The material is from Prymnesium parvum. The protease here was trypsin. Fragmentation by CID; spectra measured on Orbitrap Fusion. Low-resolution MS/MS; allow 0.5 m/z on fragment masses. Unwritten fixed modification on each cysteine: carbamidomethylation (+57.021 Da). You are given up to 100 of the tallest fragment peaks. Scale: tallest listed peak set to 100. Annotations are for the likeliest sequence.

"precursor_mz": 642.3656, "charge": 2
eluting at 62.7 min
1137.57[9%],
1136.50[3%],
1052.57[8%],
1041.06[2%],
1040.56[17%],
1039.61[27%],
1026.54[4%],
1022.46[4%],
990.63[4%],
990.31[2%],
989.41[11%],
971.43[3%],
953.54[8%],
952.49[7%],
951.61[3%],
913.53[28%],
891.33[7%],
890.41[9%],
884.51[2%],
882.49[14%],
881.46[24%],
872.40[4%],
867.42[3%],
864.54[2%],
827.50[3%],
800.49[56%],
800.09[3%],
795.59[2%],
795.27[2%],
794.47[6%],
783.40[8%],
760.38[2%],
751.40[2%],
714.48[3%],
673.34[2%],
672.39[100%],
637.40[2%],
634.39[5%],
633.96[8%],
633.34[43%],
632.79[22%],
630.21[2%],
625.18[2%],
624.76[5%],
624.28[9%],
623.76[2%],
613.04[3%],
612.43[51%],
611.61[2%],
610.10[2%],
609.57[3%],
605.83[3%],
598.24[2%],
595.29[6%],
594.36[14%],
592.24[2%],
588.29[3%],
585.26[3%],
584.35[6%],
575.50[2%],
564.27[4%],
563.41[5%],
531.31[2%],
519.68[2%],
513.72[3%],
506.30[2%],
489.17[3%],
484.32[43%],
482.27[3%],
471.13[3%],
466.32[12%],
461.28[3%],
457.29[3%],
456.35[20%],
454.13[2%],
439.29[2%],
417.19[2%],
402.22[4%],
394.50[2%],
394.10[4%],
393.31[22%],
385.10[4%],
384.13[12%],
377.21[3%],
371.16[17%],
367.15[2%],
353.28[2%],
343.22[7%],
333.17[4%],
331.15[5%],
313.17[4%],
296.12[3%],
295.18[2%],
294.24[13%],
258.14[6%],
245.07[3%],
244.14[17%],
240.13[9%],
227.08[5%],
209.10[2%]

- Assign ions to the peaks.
  y3 at 333.17, y5 at 461.28, y7 at 672.39, y8 at 800.49, y9 at 913.53, y10 at 1026.54, b3 at 258.14, b4 at 371.16, b5 at 484.32, b6 at 612.43, b10 at 951.61, b12 at 1137.57, y8-17 at 783.40, b3-18 at 240.13, b4-18 at 353.28, b5-18 at 466.32, b6-18 at 594.36, a4 at 343.22, a5 at 456.35, a6 at 584.35, precursor-18^2 at 633.34, y7+i at 673.34

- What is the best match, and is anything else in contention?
  - GSLLLQPNGASVK (99%)

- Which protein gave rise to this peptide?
  ABC transporter domain-containing protein (AB1Y20_007515, A0AB34IVG1), residues 475 to 487; it is shared, with other genes numbering 1.

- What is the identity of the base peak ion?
  m/z 672.39 corresponds to y7, i.e. the last 7 residues (PNGASVK), charge 1+.